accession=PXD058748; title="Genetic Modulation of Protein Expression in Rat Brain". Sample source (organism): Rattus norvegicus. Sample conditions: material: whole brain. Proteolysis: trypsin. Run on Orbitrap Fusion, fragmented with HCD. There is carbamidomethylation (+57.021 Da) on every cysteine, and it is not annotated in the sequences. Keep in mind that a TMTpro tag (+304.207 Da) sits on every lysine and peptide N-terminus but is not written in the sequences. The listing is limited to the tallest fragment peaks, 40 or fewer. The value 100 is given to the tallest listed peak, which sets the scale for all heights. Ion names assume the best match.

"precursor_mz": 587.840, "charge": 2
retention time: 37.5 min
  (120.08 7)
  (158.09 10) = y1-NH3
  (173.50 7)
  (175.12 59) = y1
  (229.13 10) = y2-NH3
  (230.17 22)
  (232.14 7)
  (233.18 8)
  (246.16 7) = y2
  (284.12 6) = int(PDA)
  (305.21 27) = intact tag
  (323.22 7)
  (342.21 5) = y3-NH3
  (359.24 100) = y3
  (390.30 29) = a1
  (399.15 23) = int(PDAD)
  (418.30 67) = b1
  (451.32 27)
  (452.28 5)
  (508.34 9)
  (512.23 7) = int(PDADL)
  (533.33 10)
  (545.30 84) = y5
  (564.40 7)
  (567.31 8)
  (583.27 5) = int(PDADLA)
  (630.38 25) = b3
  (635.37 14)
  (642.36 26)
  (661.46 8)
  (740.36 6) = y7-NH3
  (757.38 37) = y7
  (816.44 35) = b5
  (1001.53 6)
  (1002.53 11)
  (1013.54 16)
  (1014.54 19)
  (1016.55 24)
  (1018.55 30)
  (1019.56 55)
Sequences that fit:
1. LPDADLAR (confidence 0.98)
Modified residues: only the fixed ones
Backbone bonds with an ion: 5 of 7
Neutral mass: 1173.665 Da
Order not shown by the fragments: P2-D3, A4-D5